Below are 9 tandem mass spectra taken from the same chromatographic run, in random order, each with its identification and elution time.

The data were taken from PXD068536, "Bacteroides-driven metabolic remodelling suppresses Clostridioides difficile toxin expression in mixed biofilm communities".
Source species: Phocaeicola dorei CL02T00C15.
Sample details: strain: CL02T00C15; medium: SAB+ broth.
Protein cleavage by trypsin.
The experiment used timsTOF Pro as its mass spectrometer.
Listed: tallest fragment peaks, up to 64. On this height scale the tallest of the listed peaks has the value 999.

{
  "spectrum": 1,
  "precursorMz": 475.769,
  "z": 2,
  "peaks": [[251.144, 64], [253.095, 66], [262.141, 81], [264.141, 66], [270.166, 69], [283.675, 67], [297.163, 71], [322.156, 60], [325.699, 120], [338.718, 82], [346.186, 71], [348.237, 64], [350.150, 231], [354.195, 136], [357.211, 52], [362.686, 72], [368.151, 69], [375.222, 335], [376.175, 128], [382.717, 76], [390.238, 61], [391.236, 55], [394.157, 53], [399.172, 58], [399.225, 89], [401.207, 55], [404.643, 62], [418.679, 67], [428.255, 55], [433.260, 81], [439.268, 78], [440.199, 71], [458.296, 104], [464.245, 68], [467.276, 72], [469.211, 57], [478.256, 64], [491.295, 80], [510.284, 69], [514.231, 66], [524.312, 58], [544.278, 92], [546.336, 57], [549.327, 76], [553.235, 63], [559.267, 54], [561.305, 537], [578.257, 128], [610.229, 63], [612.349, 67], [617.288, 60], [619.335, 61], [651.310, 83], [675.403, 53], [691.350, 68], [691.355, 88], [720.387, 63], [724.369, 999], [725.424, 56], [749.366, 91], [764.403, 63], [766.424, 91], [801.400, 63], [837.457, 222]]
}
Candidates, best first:
1. IIYWLDK: 0.99
Assignments: 262.14 y2, 357.21 y3-H2O, 362.69 y5²⁺, 375.22 y3, 390.24 b3, 544.28 y4-NH3, 561.31 y4, 724.37 y5, 837.46 y6
Elution time: 45.5 minutes

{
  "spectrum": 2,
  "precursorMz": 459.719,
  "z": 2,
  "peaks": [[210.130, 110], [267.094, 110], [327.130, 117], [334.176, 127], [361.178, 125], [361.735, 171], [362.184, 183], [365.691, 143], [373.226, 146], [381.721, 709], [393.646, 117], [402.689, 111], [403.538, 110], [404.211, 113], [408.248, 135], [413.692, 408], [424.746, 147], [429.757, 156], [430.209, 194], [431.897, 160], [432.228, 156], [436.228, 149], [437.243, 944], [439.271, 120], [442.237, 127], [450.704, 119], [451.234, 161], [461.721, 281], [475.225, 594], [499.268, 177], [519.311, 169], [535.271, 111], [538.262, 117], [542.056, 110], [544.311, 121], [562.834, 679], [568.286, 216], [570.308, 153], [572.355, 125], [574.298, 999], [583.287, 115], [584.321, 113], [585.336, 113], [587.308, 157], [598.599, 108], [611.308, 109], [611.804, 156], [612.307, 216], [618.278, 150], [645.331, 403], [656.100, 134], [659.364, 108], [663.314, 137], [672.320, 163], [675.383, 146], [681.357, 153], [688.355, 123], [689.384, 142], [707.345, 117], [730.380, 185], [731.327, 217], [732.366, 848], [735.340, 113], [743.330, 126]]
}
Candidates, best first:
1. GESAVNADR: 0.99
Assignments: 327.13 b4-H2O, 361.18 y3, 450.70 p-H2O²⁺, 475.23 y4, 574.30 y5, 645.33 y6, 732.37 y7
Elution time: 16.3 minutes

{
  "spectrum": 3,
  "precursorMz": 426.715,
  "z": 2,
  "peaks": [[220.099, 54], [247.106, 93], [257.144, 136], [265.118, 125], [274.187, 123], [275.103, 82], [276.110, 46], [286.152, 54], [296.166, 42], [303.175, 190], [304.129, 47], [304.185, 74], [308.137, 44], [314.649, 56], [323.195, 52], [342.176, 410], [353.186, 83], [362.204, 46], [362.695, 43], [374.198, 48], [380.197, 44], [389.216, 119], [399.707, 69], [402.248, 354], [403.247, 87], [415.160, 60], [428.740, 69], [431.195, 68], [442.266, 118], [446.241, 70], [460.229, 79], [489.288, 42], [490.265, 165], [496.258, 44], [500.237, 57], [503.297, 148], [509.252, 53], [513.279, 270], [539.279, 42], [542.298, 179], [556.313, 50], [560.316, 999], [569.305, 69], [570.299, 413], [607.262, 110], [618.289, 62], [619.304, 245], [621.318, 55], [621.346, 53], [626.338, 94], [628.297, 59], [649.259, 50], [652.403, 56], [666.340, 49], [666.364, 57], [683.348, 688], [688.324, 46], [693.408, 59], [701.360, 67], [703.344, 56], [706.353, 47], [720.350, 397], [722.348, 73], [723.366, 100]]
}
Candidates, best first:
1. EYGTVQR: 0.98
Assignments: 265.12 a2, 275.10 b2-H2O, 286.15 y2-NH3, 303.18 y2, 353.19 y6-H2O²⁺, 402.25 y3, 503.30 y4, 542.30 y5-H2O, 560.32 y5, 706.35 y6-NH3, 723.37 y6
Elution time: 19.0 minutes

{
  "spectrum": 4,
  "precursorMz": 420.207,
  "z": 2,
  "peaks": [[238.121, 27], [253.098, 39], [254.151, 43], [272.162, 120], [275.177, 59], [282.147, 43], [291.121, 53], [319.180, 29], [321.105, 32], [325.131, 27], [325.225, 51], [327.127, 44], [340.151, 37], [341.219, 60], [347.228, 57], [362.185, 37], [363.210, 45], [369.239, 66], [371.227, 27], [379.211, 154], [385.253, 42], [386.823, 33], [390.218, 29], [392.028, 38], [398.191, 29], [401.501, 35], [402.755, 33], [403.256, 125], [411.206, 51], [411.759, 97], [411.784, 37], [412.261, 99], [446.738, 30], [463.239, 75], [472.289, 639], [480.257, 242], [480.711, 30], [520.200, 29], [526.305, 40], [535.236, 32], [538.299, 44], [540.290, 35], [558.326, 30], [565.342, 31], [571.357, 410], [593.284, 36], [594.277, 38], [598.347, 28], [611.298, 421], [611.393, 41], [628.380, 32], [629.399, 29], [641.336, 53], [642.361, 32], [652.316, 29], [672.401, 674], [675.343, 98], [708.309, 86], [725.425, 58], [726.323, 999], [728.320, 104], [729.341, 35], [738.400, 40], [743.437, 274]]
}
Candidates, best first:
1. IDMTGFR: 0.99
Assignments: 362.19 y3-NH3, 379.21 y3, 411.21 p-H2O²⁺, 463.24 y4-NH3, 480.26 y4, 593.28 y5-H2O, 594.28 y5-NH3, 611.30 y5, 708.31 y6-H2O, 726.32 y6
Elution time: 35.4 minutes

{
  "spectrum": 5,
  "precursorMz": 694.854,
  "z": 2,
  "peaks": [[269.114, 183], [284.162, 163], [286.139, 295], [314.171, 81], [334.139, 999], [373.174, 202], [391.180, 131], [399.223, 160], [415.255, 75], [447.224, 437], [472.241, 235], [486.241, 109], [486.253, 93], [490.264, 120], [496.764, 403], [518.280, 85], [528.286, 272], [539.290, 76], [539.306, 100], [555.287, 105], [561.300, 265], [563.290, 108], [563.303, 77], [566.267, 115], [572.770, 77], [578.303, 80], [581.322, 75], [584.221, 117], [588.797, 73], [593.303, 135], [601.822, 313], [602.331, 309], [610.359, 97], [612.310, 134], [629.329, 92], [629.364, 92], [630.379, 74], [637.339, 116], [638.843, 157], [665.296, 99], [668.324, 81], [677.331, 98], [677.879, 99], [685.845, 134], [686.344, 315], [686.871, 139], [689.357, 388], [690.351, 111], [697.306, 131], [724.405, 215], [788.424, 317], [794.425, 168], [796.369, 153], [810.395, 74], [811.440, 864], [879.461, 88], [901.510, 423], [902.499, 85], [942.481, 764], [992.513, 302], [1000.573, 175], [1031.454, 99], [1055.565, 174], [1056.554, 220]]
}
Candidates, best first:
1. DAFLMSNHNLVK: 0.99
Assignments: 334.14 b3, 447.22 b4, 528.29 y9²⁺, 593.30 y10-NH3²⁺, 601.82 y10²⁺, 637.34 y11²⁺, 665.30 b6, 685.85 p-H2O²⁺, 686.34 p-NH3²⁺, 724.41 y6, 811.44 y7, 942.48 y8, 1055.57 y9
Elution time: 38.2 minutes

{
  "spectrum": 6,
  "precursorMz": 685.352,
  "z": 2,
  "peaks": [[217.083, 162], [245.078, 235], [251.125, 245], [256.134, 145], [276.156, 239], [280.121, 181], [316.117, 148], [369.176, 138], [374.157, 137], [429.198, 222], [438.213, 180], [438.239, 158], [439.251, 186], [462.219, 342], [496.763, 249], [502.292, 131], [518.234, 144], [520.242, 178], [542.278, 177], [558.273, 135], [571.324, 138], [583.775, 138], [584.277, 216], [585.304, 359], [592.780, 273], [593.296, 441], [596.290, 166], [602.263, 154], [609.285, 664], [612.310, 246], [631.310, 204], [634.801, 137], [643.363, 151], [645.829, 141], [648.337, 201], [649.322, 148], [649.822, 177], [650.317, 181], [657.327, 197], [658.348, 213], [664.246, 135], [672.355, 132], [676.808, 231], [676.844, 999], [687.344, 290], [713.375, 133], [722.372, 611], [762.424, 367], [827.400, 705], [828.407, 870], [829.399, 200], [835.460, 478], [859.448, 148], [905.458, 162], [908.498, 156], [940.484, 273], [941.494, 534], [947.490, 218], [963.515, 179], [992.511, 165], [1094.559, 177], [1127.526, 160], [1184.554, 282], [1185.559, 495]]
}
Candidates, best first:
1. KDYQLLFGEEK: 0.99
Assignments: 276.16 y2, 462.22 y4, 518.23 b4-NH3, 520.24 int DYQL, 609.29 y5, 612.31 b10²⁺, 631.31 b5-NH3, 648.34 b5, 676.84 p-NH3²⁺, 722.37 y6, 835.46 y7, 908.50 b7, 947.49 b8-H2O, 963.52 y8, 1094.56 b9
Elution time: 38.4 minutes

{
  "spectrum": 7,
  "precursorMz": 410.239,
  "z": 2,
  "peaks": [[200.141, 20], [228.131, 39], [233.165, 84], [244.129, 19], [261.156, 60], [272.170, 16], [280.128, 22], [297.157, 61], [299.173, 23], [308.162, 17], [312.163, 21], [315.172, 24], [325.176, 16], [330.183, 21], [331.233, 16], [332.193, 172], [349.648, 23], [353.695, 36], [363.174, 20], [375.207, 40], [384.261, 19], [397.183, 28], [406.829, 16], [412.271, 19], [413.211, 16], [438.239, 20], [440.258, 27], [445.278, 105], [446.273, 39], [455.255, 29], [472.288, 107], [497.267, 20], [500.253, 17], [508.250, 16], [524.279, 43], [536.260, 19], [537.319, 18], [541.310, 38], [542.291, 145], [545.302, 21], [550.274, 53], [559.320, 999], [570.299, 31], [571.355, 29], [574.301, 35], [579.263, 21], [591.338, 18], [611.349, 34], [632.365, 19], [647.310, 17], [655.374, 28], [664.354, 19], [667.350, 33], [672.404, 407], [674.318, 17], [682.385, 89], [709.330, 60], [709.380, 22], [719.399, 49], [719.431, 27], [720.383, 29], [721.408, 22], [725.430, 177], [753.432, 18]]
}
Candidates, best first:
1. FINLANK: 0.99
Assignments: 233.17 a2, 244.13 y2-NH3, 261.16 b2, 299.17 int NLA, 315.17 y3-NH3, 332.19 y3, 375.21 b3, 445.28 y4, 541.31 b5-H2O, 542.29 b5-NH3, 559.32 b5, 655.37 y6-NH3, 672.40 y6
Elution time: 32.2 minutes

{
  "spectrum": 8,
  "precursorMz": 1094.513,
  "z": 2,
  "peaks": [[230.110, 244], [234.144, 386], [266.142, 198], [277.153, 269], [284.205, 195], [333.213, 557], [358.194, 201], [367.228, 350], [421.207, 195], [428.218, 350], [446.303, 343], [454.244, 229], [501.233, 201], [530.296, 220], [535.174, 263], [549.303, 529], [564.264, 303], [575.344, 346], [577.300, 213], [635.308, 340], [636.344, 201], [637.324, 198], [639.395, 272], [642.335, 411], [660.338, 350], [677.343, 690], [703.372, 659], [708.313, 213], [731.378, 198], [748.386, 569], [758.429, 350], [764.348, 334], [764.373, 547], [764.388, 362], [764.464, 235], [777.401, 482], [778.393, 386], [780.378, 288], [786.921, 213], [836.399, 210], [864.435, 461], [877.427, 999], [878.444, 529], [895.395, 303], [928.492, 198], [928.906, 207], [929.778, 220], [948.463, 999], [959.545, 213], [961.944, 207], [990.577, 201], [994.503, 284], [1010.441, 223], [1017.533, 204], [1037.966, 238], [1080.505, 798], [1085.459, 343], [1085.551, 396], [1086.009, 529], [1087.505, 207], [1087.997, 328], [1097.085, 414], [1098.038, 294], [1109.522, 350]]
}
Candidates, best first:
1. IGLTYEAEAMNMSSDEIVSK: 0.99
Assignments: 234.14 y2, 333.21 y3, 367.23 b4-H2O, 446.30 y4, 530.30 b5-H2O, 575.34 y5, 677.34 b6, 748.39 b7, 777.40 y7, 864.44 y8, 877.43 b8, 948.46 b9, 1037.97 y19²⁺, 1086.01 p-NH3²⁺, 1109.52 y10
Elution time: 46.4 minutes

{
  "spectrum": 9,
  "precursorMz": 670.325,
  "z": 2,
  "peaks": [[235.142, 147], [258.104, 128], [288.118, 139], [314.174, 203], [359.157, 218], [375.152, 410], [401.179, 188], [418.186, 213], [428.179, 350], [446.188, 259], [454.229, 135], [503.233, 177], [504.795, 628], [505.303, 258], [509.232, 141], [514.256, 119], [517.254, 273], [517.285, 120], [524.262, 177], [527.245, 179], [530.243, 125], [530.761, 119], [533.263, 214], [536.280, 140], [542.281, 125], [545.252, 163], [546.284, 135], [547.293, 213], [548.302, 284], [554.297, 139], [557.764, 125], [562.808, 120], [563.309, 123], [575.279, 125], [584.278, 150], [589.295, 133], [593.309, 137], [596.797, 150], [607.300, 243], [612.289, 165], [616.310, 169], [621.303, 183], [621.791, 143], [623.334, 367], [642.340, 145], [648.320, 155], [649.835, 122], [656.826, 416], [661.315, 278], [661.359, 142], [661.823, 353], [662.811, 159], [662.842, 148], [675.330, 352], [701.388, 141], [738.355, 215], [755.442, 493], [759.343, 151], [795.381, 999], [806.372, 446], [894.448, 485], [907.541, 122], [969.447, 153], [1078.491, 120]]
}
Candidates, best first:
1. STADAVGDVAFMR: 0.99
Assignments: 288.12 int TAD, 359.16 int TADA, 375.15 b4, 428.18 b5-H2O, 446.19 b5, 524.26 y4, 527.25 b6-H2O, 545.25 b6, 584.28 b7-H2O, 623.33 y5, 661.32 p-H2O²⁺, 738.36 y6, 795.38 y7, 894.45 y8
Elution time: 41.3 minutes